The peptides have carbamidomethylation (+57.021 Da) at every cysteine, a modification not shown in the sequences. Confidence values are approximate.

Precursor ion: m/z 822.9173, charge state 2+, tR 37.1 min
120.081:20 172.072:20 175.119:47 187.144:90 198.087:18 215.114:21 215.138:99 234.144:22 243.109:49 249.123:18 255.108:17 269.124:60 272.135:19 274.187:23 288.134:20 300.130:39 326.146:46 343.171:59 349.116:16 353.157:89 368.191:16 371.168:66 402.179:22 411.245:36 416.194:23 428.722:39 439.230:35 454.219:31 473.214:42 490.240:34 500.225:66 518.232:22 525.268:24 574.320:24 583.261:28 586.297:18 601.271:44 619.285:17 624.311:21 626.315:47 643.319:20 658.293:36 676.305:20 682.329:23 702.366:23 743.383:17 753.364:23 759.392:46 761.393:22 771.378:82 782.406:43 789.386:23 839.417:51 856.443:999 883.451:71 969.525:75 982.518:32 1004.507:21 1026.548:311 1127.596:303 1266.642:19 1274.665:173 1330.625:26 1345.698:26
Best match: GAGGGAFTGLPGGAYHVR
Match probability: 99%
Molecular formula: C73H109N23O21
Monoisotopic mass: 1643.8168 Da
Error: +2.0 ppm
Intensity explained: 74%
Protein's organism: Frankia alni
Measured neutral mass: 1643.820 Da
Stretches of unproven order: G1-G4, G13-Y15
Identified fragments:
120.081 20 imm(F)
172.072 20 internal GGG
175.119 47 y1
187.144 90 ?
198.087 18 ?
215.114 21 a4
215.138 99 ?
234.144 22 ?
243.109 49 b4
249.123 18 internal FT
255.108 17 ?
269.124 60 ?
272.135 19 a5
274.187 23 y2
288.134 20 ?
300.130 39 b5
326.146 46 ?
343.171 59 a6
349.116 16 ?
353.157 89 b6-H2O
368.191 16 ?
371.168 66 b6
402.179 22 ?
411.245 36 y3
416.194 23 ?
428.722 39 ?
439.230 35 ?
454.219 31 ?
473.214 42 ?
490.240 34 a7
500.225 66 b7-H2O
518.232 22 b7
525.268 24 ?
574.320 24 ?
583.261 28 internal PGGAYH
586.297 18 ?
601.271 44 b8-H2O
619.285 17 b8
624.311 21 ?
626.315 47 ?
643.319 20 ?
658.293 36 b9-H2O
676.305 20 b9
682.329 23 ?
702.366 23 y6
743.383 17 ?
753.364 23 ?
759.392 46 y7
761.393 22 a10
771.378 82 b10-H2O
782.406 43 ?
789.386 23 b10
839.417 51 y8-NH3
856.443 999 y8
883.451 71 ?
969.525 75 y9
982.518 32 ?
1004.507 21 ?
1026.548 311 y10
1127.596 303 y11
1266.642 19 ?
1274.665 173 y12
1330.625 26 ?
1345.698 26 y13
Another precursor seems to contribute: TLVSNM[+15.9949]VTGVTAGYSK, charge 2, m/z 822.42; its peaks: 215.14 [b2], 234.14 [y2], 525.27 [y5], 626.32 [y6], 782.41 [y8], 883.45 [y9], 982.52 [y10], 1330.63 [y13]

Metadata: Species: Frankia alni ACN14a. Sample conditions: strain: ACN14a. Proteins were digested with trypsin. Which instrument? Q Exactive.